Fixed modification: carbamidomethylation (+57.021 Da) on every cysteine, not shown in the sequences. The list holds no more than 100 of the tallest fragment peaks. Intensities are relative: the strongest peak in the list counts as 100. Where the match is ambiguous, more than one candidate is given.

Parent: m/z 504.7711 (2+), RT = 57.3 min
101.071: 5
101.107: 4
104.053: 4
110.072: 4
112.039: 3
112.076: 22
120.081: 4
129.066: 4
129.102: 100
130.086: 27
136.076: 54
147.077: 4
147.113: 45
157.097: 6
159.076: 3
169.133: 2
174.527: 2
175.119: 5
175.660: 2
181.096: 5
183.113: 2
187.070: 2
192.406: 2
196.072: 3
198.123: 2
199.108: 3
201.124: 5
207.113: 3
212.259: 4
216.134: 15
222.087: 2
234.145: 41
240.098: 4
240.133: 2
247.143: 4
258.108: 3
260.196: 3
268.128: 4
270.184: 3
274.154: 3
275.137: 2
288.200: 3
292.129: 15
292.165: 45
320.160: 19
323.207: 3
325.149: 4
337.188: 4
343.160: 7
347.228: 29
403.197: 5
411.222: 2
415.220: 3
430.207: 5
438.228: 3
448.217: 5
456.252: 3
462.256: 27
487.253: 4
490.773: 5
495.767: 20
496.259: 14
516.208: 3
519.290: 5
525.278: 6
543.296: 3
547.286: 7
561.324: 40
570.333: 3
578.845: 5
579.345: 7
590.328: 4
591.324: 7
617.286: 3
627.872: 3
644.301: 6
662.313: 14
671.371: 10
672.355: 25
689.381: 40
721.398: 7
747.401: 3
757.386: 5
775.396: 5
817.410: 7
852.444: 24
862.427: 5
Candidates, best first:
#1 [Formyl]-KYQVDLSK 85%
Theoretical neutral mass: 1007.5288 Da; Error: -1.1 ppm; Matched intensity: 77%; Cleavages seen: 7 of 7; Source protein: Sodium/potassium-transporting ATPase subunit alpha-2 (Atp1a2, Q6PIE5); Taxon: Mus musculus; Stretches of unproven order: none
Fragment annotation: 101.071 Q immonium, 101.107 K immonium, 129.102 a1, 130.086 y1-NH3, 136.076 Y immonium, 147.113 y1, 157.097 b1, 183.113 internal LS-H2O, 201.124 internal LS, 216.134 y2-H2O, 234.145 y2, 292.129 internal YQ, 292.165 a2, 320.160 b2, 343.160 internal QVD, 347.228 y3, 415.220 internal VDLS, 430.207 b3-H2O, 448.217 b3, 462.256 y4, 495.767 p-H2O^2, 496.259 p-NH3^2, 519.290 a4, 547.286 b4, 561.324 y5, 644.301 b5-H2O, 662.313 b5, 671.371 y6-H2O, 672.355 y6-NH3, 689.381 y6, 747.401 a6, 757.386 b6-H2O, 775.396 b6, 852.444 y7, 862.427 b7

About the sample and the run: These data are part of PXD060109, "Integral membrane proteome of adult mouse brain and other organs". Sample: Mus musculus. Sample conditions: genotype: wild type; material: skeletal muscle; extract: integral membrane fraction (carbonate-extracted); time: adult. Protein cleavage by trypsin.